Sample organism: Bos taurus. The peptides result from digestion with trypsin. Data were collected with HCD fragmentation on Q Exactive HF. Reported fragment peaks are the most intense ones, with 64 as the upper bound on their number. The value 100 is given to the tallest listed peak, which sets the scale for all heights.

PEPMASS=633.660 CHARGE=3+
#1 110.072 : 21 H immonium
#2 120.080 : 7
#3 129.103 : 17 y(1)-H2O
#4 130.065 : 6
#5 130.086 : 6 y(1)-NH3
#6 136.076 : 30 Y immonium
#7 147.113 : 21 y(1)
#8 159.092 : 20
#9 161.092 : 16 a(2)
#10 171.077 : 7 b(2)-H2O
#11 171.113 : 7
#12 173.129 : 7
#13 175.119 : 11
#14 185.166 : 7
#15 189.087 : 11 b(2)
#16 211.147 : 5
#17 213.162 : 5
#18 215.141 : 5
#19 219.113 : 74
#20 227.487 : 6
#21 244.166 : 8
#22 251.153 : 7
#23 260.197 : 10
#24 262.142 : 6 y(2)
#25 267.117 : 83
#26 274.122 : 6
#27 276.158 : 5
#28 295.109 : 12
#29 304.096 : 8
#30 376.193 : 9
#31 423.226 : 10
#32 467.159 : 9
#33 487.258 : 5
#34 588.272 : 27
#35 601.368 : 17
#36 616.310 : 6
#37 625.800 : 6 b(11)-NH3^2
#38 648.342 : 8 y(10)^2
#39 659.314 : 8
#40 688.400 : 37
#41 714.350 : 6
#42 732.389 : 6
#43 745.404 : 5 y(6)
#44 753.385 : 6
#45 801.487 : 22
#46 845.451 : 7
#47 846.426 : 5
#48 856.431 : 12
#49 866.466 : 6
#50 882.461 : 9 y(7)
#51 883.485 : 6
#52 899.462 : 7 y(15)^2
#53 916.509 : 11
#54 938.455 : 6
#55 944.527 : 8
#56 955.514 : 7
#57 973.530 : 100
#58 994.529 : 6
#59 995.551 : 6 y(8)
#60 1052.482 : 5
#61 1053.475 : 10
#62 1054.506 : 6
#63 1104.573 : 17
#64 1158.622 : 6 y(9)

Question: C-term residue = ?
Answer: Residue: lysine (K).

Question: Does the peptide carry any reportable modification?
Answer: None to report.

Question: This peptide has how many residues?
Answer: The peptide is 16 residues long.

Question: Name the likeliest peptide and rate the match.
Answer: TSSNTLHYIHIEQLDK
Reliability: 99%
Looks chimeric with: YMGDLSGGQVLK, charge 2, m/z 634.32; its peaks: y(2) = 260.20 | b(2) = 295.11 | b(4) = 467.16 | y(6) = 601.37 | y(7) = 688.40 | y(8) = 801.49 | y(9) = 916.51 | y(10) = 973.53 | y(11) = 1104.57